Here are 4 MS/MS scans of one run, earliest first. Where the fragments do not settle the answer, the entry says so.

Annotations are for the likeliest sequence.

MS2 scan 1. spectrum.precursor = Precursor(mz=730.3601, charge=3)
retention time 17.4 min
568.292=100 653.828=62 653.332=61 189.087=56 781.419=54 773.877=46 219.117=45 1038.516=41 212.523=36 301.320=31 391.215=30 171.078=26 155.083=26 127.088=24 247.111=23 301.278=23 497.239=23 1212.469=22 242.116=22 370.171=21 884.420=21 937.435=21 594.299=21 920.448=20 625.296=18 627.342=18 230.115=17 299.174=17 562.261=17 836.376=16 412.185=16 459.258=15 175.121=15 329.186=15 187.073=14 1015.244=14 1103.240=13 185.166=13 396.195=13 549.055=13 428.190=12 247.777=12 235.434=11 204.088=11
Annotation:
y5: 459.258
y7: 627.342
y9: 781.419
y9++: 391.215
y12: 1038.516
y13++: 568.292
y15++: 653.332
y18++: 773.877
b2: 187.073
b11: 884.420
b6-H2O: 497.239
b8-H2O: 625.296
internal-TGA: 230.115
internal-GAP(ox): 242.116
internal-AVGA: 299.174
internal-TGAV: 329.186
internal-P(ox)GAP(ox)G: 412.185
y15++ isotope: 653.828
Best match: GETGAVGAP(ox)GAP(ox)GPP(ox)GSPGPAGPTGK (tentative, 40%)
Neutral mass: 2188.058 Da

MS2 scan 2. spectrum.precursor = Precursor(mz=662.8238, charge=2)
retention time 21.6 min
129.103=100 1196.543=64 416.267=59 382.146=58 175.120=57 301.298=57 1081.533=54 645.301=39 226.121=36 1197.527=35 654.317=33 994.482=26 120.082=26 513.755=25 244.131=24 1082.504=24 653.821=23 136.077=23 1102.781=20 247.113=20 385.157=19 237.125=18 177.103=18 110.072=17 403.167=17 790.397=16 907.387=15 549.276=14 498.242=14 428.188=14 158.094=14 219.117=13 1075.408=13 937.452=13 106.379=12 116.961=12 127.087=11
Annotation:
y1: 175.120
y3: 416.267
y6: 790.397
y7: 937.452
y8: 994.482
y10: 1196.543
b2: 244.131
y1-NH3: 158.094
b2-H2O: 226.121
b6-H2O: 645.301
parent-H2O++: 653.821
parent-NH3++: 654.317
immonium F: 120.082
Best match: KDSGFQMN(deam)QLR (good, 90%)
Chemical formula: C55H89N17O19S
Theoretical neutral mass: 1323.6241 Da
Precursor error: +6.7 ppm
Neutral mass: 1323.633 Da

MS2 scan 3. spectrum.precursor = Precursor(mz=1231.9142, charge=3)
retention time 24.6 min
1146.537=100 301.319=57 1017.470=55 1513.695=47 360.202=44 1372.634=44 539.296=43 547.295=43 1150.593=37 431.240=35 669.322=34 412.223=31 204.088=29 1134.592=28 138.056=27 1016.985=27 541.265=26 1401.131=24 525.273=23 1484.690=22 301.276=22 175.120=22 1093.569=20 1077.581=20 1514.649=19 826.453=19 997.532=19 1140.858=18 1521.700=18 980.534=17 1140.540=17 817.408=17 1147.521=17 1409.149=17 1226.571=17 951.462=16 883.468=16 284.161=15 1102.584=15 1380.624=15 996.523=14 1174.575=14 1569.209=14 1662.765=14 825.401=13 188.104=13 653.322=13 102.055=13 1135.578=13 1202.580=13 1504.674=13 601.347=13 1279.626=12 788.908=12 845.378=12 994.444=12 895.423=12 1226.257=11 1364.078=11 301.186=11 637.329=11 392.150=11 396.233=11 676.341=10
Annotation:
y1: 175.120
y3: 360.202
y4: 431.240
y6: 601.347
y8: 826.453
y9: 883.468
y10: 996.523
y11: 1093.569
y11++: 547.295
y12: 1150.593
y13: 1279.626
y22++: 1016.985
y32++: 1484.690
b6: 541.265
b7: 669.322
b11: 951.462
y33-NH3++: 1504.674
internal-P(ox)GL: 284.161
internal-P(ox)GLQ: 412.223
immonium E: 102.055
Best match: AGEP(ox)GLQGPAGPP(ox)GEKGEPGDDGPSGAEGPP(ox)GPQGLAGQR (speculative, 25%)
Neutral mass: 3692.721 Da

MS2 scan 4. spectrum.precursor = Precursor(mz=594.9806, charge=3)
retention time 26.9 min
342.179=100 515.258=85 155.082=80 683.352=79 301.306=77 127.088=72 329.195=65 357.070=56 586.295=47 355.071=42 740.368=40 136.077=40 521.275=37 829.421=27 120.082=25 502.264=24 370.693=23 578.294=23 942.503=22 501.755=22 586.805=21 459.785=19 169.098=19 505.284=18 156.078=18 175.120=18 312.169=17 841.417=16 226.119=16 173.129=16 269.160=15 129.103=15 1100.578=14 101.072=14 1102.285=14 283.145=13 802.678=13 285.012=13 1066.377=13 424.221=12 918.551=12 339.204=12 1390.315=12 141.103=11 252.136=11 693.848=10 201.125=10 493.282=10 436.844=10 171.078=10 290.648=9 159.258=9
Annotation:
y1: 175.120
y3: 329.195
y5: 515.258
y6: 586.295
y7: 683.352
y7++: 342.179
y8: 740.368
y8++: 370.693
y9: 841.417
b2: 155.082
b6: 521.275
b7: 578.294
b10: 829.421
b11: 942.503
b13: 1100.578
y3-NH3: 312.169
a2: 127.088
a6: 493.282
internal-PA-CO: 141.103
internal-PA: 169.098
internal-P(ox)G: 171.078
internal-GPA: 226.119
internal-GPP: 252.136
internal-P(ox)GPVG: 424.221
Best match: GPP(ox)GPVGPPGLTGPAGEPGR (tentative, 55%); GPPGPVGPP(ox)GLTGPAGEPGR (speculative, 10%); GPPGP(ox)VGPPGLTGPAGEPGR (speculative, 10%)
Same sequence; the site is what is uncertain.
Neutral mass: 1781.920 Da

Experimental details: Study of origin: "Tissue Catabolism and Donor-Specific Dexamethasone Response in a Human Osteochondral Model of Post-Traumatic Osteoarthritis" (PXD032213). The biological source of the sample is Homo sapiens. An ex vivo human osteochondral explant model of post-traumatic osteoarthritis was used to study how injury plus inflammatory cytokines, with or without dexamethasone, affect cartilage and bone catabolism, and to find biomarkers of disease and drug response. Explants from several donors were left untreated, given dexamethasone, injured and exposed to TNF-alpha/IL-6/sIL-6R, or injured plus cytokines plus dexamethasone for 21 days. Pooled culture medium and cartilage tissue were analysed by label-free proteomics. The protease here was trypsin. MS/MS on Q Exactive HF-X, fragmentation by HCD.